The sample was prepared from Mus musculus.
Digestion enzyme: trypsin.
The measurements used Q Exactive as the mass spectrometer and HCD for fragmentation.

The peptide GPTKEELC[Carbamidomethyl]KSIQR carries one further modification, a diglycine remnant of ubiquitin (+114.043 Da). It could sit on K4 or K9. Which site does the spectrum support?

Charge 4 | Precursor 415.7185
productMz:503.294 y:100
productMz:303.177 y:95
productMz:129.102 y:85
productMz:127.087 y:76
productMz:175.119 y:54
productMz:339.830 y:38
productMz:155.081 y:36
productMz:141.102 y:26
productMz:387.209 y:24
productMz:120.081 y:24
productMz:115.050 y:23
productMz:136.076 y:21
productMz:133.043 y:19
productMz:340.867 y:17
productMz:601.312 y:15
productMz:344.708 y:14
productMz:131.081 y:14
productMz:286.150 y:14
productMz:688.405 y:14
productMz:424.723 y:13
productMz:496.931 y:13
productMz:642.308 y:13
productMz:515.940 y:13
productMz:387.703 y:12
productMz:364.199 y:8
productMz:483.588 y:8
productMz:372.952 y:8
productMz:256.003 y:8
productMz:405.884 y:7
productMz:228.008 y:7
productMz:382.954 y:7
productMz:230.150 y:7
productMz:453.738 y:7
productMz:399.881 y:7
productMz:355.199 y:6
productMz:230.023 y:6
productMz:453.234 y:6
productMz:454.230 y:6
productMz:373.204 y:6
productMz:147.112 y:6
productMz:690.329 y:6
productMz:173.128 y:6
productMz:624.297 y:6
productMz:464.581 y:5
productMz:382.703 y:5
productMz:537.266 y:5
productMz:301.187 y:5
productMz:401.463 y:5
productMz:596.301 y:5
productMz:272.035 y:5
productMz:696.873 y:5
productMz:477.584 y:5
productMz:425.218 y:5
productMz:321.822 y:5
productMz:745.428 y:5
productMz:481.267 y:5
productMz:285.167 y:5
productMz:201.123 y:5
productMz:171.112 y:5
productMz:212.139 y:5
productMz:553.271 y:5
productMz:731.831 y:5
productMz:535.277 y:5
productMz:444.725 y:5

Localization to K9 is in line with b6 at 642.308 and y5 at 745.428; localization to K4 is not. The modification is assigned to K9: GPTKEELC[Carbamidomethyl]K[GG]SIQR.

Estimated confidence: almost certain
Assignments: 503.294 (y4), 303.177 (y2), 127.087 (a2), 175.119 (y1), 155.081 (b2), 133.043 (imm C(cam)), 286.150 (y2-NH3), 642.308 (b6), 230.150 (internal TK), 453.738 (y6 2+ 13C), 453.234 (y6 2+), 173.128 (internal SI-CO), 624.297 (b6-H2O), 401.463 (y12 4+), 745.428 (y5), 285.167 (y2-H2O), 201.123 (internal SI), 212.139 (internal TK-H2O), 444.725 (y6-NH3 2+)